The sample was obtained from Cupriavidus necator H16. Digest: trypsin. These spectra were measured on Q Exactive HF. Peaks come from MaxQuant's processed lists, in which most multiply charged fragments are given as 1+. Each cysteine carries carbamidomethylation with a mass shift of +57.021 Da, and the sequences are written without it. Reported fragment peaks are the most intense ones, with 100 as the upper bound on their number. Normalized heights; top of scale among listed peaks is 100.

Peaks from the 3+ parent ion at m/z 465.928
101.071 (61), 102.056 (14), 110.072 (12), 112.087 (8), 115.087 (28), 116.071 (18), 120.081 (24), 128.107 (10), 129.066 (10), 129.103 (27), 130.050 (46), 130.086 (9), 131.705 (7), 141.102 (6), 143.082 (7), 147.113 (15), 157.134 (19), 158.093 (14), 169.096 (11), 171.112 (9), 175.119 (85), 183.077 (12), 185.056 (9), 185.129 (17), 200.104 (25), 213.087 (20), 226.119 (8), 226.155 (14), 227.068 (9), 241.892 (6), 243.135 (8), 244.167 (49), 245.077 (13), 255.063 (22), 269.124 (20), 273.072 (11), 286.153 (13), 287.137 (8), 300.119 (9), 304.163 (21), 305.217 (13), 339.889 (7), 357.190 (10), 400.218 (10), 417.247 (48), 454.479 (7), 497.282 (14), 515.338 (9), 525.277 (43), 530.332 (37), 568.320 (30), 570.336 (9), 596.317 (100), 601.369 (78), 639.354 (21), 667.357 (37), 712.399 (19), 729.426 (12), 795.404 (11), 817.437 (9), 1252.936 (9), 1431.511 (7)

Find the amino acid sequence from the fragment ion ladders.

The 3+ precursor ion, m/z 465.928, has neutral mass 1394.762 Da.

y series (read from the C-terminus; start 19.018, water plus a proton):
y1 175.119: +156.101 = R
y2 304.163: +129.044 = E
y3 417.247: +113.084 = L/I
y4 530.332: +113.085 = L/I
y5 601.369: +71.037 = A
y6 729.426: +128.057 = Q
Gap from the last y ion to MH+: 666.34 = unidentified residues

b-ion series, N-terminus onward, starting at 1.007 (a proton):
b2 286.153: +285.146 = maybe E + R, or V + W; order not shown
b3 357.190: +71.037 = A
b5 525.277: +168.087 = maybe A + P; order not shown
b6 596.317: +71.040 = A
b7 667.357: +71.040 = A
b8 795.404: +128.047 = Q

Together the steps give <gap 285.146>A<gap 168.087>AAQALLER, with each open stretch written as its mass. Read L as L or I.

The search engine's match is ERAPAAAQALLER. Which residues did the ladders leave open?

Gap 285.146 -> ER (285.144)
Gap 168.087 -> PA (168.090)
Total: 1394.763 Da calculated, 1394.762 Da from the precursor.

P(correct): 99%
Interpreted peaks: 101.071 (imm(Q)) | 102.056 (a1) | 112.087 (imm(R-NH3)) | 115.087 (int(AA-CO)) | 141.102 (int(AP-CO)) | 143.082 (int(AA)) | 157.134 (int(AL-CO)) | 158.093 (y1-NH3) | 169.096 (int(AP)) | 175.119 (y1) | 185.129 (int(AL)) | 200.104 (int(AQ)) | 243.135 (int(LE)) | 269.124 (b2-NH3) | 286.153 (b2) | 287.137 (y2-NH3) | 304.163 (y2) | 357.190 (b3) | 400.218 (y3-NH3) | 417.247 (y3) | 497.282 (a5) | 525.277 (b5) | 530.332 (y4) | 568.320 (a6) | 596.317 (b6) | 601.369 (y5) | 667.357 (b7) | 712.399 (y6-NH3) | 729.426 (y6) | 795.404 (b8)